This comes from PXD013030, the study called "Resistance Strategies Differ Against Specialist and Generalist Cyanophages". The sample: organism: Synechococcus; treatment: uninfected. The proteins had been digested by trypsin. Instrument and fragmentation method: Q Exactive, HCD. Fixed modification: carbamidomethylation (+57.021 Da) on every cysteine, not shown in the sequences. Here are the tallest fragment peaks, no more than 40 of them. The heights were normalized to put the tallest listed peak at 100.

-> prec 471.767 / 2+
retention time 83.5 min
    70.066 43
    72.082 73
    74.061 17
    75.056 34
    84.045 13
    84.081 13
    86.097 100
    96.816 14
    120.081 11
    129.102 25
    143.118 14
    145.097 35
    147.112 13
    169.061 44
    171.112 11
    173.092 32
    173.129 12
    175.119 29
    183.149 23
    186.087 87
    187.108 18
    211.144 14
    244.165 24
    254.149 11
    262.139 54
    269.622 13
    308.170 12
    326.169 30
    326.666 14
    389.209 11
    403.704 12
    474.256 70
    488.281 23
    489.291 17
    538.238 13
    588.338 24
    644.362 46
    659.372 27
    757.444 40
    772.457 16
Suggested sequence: GQLGIPTEK
ID confidence: very high, 99%
Modified residues: none | Formula: C41H71N11O14 | Explained intensity: 45% | Bond coverage: 4 of 8 | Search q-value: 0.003 | Neutral mass: 941.519 Da
Assignments:
    70.066 43 = immonium P
    72.082 73 = ?
    74.061 17 = immonium T
    75.056 34 = ?
    84.045 13 = immonium E-H2O
    84.081 13 = immonium K-NH3
    86.097 100 = immonium L/I
    96.816 14 = ?
    120.081 11 = ?
    129.102 25 = y1-H2O
    143.118 14 = ?
    145.097 35 = ?
    147.112 13 = y1
    169.061 44 = b2-NH3
    171.112 11 = ?
    173.092 32 = ?
    173.129 12 = ?
    175.119 29 = ?
    183.149 23 = ?
    186.087 87 = b2
    187.108 18 = ?
    211.144 14 = ?
    244.165 24 = ?
    254.149 11 = ?
    262.139 54 = ?
    269.622 13 = ?
    308.170 12 = ?
    326.169 30 = ?
    326.666 14 = ?
    389.209 11 = ?
    403.704 12 = ?
    474.256 70 = y4
    488.281 23 = ?
    489.291 17 = ?
    538.238 13 = ?
    588.338 24 = ?
    644.362 46 = y6
    659.372 27 = ?
    757.444 40 = y7
    772.457 16 = ?